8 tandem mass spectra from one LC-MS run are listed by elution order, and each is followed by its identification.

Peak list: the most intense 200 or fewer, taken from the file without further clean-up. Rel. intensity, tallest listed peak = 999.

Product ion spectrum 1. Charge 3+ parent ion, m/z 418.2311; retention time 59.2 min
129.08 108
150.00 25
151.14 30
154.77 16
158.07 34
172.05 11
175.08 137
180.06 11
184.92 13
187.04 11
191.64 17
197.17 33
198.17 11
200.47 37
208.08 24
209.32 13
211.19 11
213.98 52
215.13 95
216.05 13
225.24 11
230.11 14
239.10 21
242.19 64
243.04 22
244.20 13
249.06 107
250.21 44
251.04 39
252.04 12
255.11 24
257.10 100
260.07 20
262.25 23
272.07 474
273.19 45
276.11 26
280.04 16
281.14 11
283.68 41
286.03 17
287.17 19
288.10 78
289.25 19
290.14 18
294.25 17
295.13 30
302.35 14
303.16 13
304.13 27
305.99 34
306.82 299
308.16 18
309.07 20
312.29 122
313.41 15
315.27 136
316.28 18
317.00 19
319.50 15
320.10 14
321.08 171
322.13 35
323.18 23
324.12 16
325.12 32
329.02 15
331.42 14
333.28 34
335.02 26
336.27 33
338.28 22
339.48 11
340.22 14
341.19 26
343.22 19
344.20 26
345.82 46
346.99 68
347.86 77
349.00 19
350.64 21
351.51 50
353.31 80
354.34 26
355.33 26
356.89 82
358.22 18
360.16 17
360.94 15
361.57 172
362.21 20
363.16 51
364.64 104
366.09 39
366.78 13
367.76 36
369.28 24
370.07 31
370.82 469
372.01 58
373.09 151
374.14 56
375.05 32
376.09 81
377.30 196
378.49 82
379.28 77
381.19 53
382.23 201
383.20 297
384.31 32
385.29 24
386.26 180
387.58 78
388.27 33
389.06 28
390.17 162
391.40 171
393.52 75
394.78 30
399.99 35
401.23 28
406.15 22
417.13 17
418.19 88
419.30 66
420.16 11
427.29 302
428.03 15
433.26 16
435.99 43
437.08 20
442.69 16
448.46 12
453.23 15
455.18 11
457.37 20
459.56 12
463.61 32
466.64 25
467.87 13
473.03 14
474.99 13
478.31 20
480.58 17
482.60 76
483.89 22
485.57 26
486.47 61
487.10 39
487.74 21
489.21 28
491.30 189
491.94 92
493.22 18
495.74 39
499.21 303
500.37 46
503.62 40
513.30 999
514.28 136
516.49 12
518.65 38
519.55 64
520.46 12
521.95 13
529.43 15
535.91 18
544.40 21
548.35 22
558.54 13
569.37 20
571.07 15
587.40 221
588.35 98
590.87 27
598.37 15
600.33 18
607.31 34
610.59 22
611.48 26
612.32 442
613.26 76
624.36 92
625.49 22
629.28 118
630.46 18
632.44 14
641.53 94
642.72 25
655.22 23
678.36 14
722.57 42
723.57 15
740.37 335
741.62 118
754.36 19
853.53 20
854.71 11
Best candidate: HVFDLQLQPR
How sure: 99%
Fragment matches: y1 = 175.08, y4 2+ = 257.10, y2 = 272.07, b5 2+ = 306.82, y5 2+ = 321.08, b6 2+ = 370.82, y3-H2O = 382.23, y3-NH3 = 383.20, b7 2+ = 427.29, b8 2+ = 491.30, b4 = 499.21, b4 isotope = 500.37, y4 = 513.30, y4 isotope = 514.28, b5 = 612.32, b5 isotope = 613.26, y5-NH3 = 624.36, y5-NH3 isotope = 625.49, b6 = 740.37, b7 = 853.53, b7 isotope = 854.71

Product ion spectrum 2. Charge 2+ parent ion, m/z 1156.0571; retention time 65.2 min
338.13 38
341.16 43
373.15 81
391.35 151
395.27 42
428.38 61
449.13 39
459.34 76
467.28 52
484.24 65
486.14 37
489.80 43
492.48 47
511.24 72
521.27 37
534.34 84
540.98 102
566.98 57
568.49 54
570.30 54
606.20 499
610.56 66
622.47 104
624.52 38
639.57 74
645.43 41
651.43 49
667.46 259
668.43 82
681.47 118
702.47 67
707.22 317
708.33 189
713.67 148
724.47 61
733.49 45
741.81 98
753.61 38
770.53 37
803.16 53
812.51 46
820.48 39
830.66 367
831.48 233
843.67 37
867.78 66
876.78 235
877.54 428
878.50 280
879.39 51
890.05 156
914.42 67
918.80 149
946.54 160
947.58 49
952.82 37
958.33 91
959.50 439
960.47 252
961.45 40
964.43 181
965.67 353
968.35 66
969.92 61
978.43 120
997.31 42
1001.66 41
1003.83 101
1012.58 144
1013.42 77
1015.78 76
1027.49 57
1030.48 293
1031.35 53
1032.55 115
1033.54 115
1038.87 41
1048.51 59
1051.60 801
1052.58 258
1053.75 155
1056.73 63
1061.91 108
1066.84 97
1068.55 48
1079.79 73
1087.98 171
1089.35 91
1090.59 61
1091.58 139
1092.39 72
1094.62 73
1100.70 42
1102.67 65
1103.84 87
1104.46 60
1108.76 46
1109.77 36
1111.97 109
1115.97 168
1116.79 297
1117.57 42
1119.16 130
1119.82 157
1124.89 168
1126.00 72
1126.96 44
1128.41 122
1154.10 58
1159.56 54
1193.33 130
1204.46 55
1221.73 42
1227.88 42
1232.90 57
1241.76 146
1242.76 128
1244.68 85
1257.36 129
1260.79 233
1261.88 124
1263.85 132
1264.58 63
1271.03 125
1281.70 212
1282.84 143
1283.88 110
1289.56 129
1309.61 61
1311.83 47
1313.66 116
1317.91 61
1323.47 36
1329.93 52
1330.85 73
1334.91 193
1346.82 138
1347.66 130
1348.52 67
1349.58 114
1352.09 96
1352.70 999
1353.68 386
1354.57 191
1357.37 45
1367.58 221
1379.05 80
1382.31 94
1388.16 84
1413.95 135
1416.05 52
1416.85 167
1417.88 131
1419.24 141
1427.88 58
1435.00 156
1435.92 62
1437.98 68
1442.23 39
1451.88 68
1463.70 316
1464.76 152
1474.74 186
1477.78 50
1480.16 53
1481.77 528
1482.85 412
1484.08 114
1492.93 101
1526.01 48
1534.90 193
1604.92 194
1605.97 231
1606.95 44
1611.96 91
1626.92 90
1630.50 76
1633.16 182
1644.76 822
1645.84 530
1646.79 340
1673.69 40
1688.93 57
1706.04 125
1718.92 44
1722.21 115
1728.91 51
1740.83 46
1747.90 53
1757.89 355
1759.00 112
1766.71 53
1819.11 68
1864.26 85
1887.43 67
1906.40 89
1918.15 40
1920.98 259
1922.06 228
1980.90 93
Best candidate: KYVYLYEAETSSGITGTADSR
How sure: 99%
Fragment matches: b3 = 391.35, y6 = 606.20, b5 = 667.46, b5 isotope = 668.43, y7 = 707.22, y7 isotope = 708.33, b6-H2O = 812.51, y8 = 820.48, b6 = 830.66, b6 isotope = 831.48, y9 = 877.54, y9 isotope = 878.50, y10-H2O = 946.54, b7 = 959.50, b7 isotope = 960.47, y10 = 964.43, b8-H2O = 1012.58, b8-H2O isotope = 1013.42, b8 = 1030.48, b8 isotope = 1031.35, y11 = 1051.60, y11 isotope = 1052.58, b9 = 1159.56, b10 = 1260.79, b10 isotope = 1261.88, y13 = 1281.70, y13 isotope = 1282.84, y14 = 1352.70, y14 isotope = 1353.68, b13-NH3 = 1474.74, y15 = 1481.77, y15 isotope = 1482.85, b14 = 1604.92, b14 isotope = 1605.97, y16 = 1644.76, y16 isotope = 1645.84, b15-NH3 = 1688.93, b15 = 1706.04, y17-NH3 = 1740.83, y17 = 1757.89, y17 isotope = 1759.00, y18 = 1920.98, y18 isotope = 1922.06

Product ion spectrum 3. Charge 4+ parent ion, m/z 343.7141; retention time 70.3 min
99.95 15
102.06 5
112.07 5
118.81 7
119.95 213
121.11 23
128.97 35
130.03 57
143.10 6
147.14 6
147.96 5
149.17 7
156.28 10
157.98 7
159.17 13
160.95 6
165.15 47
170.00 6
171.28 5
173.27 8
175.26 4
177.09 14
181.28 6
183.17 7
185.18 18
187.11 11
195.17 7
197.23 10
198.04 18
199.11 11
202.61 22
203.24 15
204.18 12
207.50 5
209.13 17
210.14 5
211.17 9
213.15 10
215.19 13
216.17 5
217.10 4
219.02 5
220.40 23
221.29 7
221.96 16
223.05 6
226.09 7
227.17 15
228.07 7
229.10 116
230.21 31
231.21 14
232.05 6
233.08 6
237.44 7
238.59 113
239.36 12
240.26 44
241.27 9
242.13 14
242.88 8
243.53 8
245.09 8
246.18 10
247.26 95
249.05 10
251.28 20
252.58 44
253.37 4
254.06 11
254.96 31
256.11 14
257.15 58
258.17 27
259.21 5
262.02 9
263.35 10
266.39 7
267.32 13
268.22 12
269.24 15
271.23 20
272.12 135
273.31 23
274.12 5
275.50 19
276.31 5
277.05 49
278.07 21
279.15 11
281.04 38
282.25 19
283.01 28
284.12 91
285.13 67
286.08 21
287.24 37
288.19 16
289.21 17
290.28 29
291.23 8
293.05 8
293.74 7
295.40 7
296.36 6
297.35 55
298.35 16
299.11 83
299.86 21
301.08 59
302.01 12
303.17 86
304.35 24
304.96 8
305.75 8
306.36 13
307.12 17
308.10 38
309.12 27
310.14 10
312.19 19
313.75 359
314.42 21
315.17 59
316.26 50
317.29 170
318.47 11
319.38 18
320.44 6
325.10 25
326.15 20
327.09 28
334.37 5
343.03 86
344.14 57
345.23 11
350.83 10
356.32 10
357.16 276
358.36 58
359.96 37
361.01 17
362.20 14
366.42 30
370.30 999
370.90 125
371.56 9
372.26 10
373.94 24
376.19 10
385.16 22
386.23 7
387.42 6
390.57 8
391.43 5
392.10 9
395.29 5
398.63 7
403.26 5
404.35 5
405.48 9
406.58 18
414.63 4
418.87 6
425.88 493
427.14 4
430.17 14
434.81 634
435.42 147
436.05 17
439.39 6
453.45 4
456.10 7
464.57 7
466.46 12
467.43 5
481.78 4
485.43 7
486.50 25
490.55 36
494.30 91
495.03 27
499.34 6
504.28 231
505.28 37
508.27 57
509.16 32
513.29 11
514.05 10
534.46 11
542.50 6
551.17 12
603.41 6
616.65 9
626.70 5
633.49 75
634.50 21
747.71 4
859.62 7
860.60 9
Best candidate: KEVFELLKIPR
How sure: 99%
Fragment matches: immonium F = 119.95, y6 3+ = 247.26, y2 = 272.12, y5 2+ = 313.75, b5 2+ = 317.29, b3 = 357.16, b3 isotope = 358.36, y6 2+ = 370.30, y3 = 385.16, y3 isotope = 386.23, y7-H2O 2+ = 425.88, y7 2+ = 434.81, b8 2+ = 494.30, b4 = 504.28, b4 isotope = 505.28, y8 2+ = 508.27

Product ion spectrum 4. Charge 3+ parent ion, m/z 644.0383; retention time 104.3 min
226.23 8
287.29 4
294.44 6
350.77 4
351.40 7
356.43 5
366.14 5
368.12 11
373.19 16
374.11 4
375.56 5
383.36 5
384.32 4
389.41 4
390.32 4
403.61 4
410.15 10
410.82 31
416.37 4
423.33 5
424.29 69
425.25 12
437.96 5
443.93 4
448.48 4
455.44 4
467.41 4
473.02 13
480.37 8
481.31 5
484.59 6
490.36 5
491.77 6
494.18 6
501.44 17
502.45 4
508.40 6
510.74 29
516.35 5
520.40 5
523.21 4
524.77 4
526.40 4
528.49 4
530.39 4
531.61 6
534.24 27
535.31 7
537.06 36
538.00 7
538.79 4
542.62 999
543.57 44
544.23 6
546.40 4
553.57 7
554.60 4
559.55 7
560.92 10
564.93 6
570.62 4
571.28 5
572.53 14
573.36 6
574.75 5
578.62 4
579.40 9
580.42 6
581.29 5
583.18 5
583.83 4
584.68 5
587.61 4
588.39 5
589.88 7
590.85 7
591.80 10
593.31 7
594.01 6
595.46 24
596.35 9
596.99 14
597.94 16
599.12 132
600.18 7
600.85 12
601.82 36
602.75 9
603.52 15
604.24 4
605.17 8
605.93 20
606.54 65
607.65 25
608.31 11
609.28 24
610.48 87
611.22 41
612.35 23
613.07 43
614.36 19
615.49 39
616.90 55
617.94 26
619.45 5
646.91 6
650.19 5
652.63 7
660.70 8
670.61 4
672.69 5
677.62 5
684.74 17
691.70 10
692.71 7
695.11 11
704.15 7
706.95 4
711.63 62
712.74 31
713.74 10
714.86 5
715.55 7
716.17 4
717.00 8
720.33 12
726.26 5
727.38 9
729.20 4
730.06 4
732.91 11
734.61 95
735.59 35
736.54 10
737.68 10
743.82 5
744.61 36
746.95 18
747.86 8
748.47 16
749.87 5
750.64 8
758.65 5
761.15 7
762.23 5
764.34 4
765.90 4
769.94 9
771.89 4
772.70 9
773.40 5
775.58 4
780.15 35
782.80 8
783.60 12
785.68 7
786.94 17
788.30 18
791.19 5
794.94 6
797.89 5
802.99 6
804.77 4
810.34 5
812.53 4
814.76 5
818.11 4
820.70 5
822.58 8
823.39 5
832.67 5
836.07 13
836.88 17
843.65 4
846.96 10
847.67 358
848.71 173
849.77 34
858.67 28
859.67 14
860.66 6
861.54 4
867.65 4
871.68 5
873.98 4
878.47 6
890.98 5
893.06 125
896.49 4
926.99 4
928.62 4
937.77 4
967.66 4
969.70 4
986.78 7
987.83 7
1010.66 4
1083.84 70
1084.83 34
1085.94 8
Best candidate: YRFPAVLPQM[+15.9949]PLQLIK
How sure: 99%
Fragment matches: b9 2+ = 537.06, y9 2+ = 542.62, y10 2+ = 599.12, b10 2+ = 610.48, y6 = 711.63, y6 isotope = 712.74, b6 = 734.61, b6 isotope = 735.59, b7 = 847.67, b7 isotope = 848.71, y7 = 858.67, y7 isotope = 859.67, y9 = 1083.84, y9 isotope = 1084.83

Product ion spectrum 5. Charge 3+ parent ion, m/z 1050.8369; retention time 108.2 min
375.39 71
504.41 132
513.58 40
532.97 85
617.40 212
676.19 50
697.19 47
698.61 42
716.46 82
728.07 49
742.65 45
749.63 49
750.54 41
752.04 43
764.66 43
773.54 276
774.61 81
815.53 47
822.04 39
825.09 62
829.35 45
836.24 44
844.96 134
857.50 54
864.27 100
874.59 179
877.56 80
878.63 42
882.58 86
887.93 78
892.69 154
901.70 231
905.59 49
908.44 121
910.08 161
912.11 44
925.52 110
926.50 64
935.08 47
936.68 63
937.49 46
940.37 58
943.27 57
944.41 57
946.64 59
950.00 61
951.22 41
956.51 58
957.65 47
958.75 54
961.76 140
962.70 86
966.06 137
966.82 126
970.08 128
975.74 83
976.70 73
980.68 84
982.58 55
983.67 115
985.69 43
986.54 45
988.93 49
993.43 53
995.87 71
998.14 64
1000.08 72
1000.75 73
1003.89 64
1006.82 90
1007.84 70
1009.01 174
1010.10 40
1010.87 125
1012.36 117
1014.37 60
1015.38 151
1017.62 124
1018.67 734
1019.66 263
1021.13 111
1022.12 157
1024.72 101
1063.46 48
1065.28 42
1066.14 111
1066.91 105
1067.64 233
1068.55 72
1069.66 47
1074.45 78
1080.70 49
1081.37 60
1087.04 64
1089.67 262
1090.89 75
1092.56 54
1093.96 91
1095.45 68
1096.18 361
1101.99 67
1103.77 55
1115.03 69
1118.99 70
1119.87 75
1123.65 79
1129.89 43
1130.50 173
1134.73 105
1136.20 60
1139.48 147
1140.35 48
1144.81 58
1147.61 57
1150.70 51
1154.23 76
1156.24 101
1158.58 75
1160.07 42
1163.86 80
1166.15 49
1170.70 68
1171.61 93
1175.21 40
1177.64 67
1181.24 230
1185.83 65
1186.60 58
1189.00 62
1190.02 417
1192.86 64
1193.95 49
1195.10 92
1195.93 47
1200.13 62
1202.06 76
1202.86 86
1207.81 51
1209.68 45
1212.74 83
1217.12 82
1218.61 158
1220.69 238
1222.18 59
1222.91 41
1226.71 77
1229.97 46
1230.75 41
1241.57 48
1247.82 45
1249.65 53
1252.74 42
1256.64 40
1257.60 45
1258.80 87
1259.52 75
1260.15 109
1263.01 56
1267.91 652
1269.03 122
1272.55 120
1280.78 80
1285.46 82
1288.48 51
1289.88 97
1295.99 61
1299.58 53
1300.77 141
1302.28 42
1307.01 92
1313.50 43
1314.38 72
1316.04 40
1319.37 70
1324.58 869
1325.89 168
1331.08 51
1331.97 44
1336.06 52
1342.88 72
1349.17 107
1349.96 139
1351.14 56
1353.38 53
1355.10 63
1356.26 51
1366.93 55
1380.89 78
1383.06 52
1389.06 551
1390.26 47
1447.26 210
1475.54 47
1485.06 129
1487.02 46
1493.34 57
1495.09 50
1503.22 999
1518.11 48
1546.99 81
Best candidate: ISQAVHGAFM[+15.9949]ELSEDGIEMAGSTGVIEDIK
How sure: 90%
Fragment matches: y3 = 375.39, y4 = 504.41, y5 = 617.40, y6 = 716.46, y7 = 773.54, y7 isotope = 774.61, b16 2+ = 844.96, y8 = 874.59, y17 2+ = 882.58, b17-H2O 2+ = 892.69, b17 2+ = 901.70, b18 2+ = 966.06, y10 = 1018.67, y10 isotope = 1019.66, y11 = 1089.67, b23 2+ = 1190.02, y12 = 1220.69, b25 2+ = 1267.91, b12 = 1300.77, b26 2+ = 1324.58, b27 2+ = 1389.06

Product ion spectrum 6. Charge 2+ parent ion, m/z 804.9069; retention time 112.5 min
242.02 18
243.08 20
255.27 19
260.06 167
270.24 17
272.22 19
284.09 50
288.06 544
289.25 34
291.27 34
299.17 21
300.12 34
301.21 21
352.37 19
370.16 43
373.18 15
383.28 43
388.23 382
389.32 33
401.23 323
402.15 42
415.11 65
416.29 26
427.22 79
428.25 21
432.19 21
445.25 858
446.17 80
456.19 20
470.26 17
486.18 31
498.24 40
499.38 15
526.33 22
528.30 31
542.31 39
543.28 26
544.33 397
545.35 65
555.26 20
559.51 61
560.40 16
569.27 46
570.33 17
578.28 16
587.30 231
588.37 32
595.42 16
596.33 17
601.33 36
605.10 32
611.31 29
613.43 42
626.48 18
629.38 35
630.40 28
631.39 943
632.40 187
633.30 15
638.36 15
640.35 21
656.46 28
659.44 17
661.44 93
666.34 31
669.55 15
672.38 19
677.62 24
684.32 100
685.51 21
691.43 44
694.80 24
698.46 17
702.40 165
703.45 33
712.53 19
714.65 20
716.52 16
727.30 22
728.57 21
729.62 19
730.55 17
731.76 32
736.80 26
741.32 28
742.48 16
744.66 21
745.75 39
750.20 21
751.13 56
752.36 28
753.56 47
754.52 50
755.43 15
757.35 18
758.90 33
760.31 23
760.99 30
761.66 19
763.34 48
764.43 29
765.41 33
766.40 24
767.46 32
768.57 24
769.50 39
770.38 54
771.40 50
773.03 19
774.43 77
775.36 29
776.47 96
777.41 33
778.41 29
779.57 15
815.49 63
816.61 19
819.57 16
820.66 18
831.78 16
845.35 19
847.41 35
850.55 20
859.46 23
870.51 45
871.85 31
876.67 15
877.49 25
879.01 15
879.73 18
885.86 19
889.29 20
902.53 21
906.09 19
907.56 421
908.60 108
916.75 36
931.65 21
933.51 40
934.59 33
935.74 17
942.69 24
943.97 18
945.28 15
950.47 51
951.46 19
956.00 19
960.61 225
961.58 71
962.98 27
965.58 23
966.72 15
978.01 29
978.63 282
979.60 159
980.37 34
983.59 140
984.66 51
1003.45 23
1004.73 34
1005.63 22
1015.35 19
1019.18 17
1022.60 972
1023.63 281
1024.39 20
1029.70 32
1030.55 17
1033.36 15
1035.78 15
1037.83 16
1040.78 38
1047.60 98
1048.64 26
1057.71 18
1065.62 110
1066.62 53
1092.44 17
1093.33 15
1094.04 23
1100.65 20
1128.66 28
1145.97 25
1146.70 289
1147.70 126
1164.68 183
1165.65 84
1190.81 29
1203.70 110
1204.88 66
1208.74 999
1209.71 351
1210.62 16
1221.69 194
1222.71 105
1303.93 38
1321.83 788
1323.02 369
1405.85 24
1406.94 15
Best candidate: TWLWDLYSVGPSGK
How sure: 99%
Fragment matches: a2 = 260.06, b2 = 288.06, y3 = 291.27, b3-H2O = 383.28, y4 = 388.23, y4 isotope = 389.32, b3 = 401.23, b3 isotope = 402.15, y5 = 445.25, y5 isotope = 446.17, y6 = 544.33, y6 isotope = 545.35, b4-H2O = 569.27, b4-H2O isotope = 570.33, b4 = 587.30, b4 isotope = 588.37, y7-H2O = 613.43, y7 = 631.39, y7 isotope = 632.40, y12 2+ = 661.44, b5-H2O = 684.32, b5-H2O isotope = 685.51, b5 = 702.40, b5 isotope = 703.45, y8-H2O = 776.47, b6 = 815.49, b6 isotope = 816.61, y9 = 907.56, y9 isotope = 908.60, b7-H2O = 960.61, b7-H2O isotope = 961.58, b7 = 978.63, b7 isotope = 979.60, y10 = 1022.60, y10 isotope = 1023.63, b8-H2O = 1047.60, b8-H2O isotope = 1048.64, b8 = 1065.62, b8 isotope = 1066.62, b9-H2O = 1146.70, b9-H2O isotope = 1147.70, b9 = 1164.68, b9 isotope = 1165.65, b10-H2O = 1203.70, b10-H2O isotope = 1204.88, y11 = 1208.74, y11 isotope = 1209.71, b10 = 1221.69, b10 isotope = 1222.71, y12 = 1321.83, y12 isotope = 1323.02, b12 = 1405.85, b12 isotope = 1406.94

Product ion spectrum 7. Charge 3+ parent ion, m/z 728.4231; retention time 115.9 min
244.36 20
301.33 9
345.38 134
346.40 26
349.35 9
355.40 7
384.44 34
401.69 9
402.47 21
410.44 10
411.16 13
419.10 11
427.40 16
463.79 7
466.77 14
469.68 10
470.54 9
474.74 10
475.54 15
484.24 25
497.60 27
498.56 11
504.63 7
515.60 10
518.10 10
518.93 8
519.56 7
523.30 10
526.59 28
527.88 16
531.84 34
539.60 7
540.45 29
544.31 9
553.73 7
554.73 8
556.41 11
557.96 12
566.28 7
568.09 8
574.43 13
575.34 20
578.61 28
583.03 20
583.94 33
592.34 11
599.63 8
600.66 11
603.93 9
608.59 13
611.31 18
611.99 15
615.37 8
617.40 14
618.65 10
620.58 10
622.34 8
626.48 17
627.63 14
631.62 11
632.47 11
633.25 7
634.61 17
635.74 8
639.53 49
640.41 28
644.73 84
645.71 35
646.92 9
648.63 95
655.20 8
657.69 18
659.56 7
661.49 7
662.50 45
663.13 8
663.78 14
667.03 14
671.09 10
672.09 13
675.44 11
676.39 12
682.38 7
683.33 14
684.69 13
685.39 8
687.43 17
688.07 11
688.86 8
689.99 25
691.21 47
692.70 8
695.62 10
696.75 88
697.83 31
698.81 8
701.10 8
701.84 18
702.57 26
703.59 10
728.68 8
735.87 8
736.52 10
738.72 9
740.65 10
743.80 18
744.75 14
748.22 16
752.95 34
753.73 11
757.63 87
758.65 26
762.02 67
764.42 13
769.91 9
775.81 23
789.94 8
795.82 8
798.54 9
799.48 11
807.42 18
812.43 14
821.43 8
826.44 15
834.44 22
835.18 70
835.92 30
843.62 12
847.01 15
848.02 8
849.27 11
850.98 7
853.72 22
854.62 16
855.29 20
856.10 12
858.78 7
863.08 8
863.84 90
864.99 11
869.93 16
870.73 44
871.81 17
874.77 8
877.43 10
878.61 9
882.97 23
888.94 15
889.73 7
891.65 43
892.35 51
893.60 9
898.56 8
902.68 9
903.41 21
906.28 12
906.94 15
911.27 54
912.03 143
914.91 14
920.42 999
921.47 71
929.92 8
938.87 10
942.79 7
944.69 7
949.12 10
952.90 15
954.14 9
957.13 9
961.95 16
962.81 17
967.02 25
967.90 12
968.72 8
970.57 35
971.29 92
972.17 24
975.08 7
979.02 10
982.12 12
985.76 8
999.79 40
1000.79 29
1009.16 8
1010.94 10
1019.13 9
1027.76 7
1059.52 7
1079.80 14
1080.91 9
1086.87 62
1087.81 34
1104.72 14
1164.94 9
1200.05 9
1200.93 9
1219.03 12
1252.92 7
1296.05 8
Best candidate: LNRNNLQLLSELLFLGTPK
How sure: 99%
Fragment matches: y2 = 244.36, y3 = 345.38, y4 = 402.47, b9 2+ = 540.45, b10 2+ = 583.94, b11 2+ = 648.63, y6 = 662.50, y7-H2O = 757.63, b7 = 853.72, y8-H2O = 870.73, y8-H2O isotope = 871.81, b16 2+ = 920.42

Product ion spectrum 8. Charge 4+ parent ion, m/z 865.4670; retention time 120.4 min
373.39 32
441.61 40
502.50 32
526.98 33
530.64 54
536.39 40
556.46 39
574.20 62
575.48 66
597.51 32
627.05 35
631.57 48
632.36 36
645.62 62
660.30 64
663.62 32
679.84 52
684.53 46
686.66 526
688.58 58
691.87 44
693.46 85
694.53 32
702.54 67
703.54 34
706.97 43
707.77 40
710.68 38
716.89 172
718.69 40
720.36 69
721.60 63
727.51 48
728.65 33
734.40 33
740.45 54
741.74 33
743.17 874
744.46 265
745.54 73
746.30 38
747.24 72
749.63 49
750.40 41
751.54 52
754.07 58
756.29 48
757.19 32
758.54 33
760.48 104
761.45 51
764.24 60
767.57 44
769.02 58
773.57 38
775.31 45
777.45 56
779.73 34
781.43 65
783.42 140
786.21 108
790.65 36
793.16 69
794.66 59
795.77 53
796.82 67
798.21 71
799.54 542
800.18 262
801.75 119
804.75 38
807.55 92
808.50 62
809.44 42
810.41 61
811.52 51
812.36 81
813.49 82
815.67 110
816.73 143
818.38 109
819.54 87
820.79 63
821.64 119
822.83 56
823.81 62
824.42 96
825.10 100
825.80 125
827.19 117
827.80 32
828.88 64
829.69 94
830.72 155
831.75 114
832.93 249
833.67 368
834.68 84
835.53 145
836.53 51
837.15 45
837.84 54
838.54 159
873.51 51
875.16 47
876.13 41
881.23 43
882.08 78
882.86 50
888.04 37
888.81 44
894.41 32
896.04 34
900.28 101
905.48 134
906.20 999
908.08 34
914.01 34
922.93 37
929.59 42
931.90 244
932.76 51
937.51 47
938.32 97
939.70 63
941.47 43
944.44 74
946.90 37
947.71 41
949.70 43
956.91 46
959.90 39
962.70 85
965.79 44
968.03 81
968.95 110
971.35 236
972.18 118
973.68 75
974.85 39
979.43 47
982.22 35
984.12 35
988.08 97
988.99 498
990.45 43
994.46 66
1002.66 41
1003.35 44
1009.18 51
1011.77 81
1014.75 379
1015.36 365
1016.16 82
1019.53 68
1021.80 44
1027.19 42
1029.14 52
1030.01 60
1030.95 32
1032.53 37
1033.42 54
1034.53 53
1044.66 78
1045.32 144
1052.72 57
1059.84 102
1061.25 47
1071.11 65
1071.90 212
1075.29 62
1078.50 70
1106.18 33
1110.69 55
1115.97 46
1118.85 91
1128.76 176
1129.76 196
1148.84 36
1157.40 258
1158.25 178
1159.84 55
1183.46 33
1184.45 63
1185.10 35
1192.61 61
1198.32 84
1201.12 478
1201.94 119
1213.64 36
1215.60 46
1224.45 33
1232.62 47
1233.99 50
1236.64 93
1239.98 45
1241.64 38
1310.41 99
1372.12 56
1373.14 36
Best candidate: MKILELPYASGDLSMLVLLPDEVSGLERIEK
How sure: 99%
Fragment matches: y12 2+ = 686.66, y13 2+ = 743.17, y14 2+ = 799.54, b7-H2O = 807.55, b18 2+ = 988.08, y18 2+ = 1014.75, y20 2+ = 1128.76, y21 2+ = 1157.40, y22 2+ = 1201.12, y23 2+ = 1236.64

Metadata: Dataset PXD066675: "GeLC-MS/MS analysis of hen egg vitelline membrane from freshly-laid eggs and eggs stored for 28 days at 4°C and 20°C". Derived from Gallus gallus. Recorded for this sample: strain: Lohmann Tradition laying hens; material: egg vitelline membrane; time: 0 days (freshly laid); treatment: none (freshly laid). Proteins were cut into peptides with trypsin. The experiment used LTQ Orbitrap Velos as its mass spectrometer. Low-resolution MS/MS; allow 0.5 m/z on fragment masses.